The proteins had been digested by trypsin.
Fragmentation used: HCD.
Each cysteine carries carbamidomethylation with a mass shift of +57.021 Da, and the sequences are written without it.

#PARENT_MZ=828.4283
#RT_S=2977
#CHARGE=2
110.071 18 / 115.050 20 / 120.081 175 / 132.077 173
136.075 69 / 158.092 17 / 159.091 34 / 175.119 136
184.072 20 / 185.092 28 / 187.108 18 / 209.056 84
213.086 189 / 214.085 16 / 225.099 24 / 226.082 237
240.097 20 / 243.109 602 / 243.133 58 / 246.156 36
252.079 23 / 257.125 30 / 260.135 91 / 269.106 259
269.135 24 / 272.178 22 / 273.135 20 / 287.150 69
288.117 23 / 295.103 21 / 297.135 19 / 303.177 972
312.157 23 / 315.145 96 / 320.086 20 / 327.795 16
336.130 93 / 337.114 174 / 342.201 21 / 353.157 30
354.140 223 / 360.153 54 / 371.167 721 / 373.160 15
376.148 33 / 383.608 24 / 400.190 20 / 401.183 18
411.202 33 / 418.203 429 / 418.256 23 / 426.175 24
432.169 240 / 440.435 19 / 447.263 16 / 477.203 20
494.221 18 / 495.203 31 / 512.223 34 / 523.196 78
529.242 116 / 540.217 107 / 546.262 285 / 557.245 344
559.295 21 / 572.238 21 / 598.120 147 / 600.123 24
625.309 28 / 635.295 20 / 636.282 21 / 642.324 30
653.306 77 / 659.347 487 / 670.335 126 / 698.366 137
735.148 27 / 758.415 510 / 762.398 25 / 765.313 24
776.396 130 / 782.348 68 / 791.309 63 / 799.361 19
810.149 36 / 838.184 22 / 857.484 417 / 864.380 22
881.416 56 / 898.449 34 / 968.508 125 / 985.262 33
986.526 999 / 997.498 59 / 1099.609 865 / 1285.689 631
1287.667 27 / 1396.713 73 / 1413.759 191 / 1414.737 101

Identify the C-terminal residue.
Arginine, R.

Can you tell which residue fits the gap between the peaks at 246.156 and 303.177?
gap=57.021; residue=glycine (G); residue mass=57.021

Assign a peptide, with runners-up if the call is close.
NQQWIEVVLQN[Deamidated]GAR
How sure: 99%

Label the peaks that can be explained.
  986.526 y9
  303.177 y3
  1099.609 y10
  371.167 b3
  1285.689 y11
  243.109 b2
  758.415 y7
  659.347 y6
  418.203 y4
  857.484 y8
  557.245 b4
  546.262 y5
  226.082 b2-NH3
  354.140 b3-NH3
  1413.759 y12
  698.366 y12-H2O++
  175.119 y1
  670.335 b5
  968.508 y9-H2O
  529.242 y5-NH3
  540.217 b4-NH3
  315.145 int(QW)
  653.306 b5-NH3
  1396.713 y12-NH3
  287.150 int(QW-CO)
  782.348 b6-NH3
  243.133 int(IE)
  881.416 b7-NH3
  246.156 y2
  898.449 b7
  159.091 immonium W
  353.157 b3-H2O
  642.324 y6-NH3
  257.125 int(QQ)
  762.398 y13-H2O++
  225.099 b2-H2O
  342.201 int(IEV)
  158.092 y1-NH3

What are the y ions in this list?
y1, y2, y3, y4, y5, y6, y7, y8, y9, y10, y11 and y12.

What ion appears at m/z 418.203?
The ion at m/z 418.203 is y4, corresponding to the last 4 residues (NGAR), charge 1+.

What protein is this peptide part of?
Serine protease HTRA4 (HTRA4, P83105), residues 222 to 235.

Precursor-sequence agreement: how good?
Theoretical m/z = 828.4286, thus error = -0.4 ppm.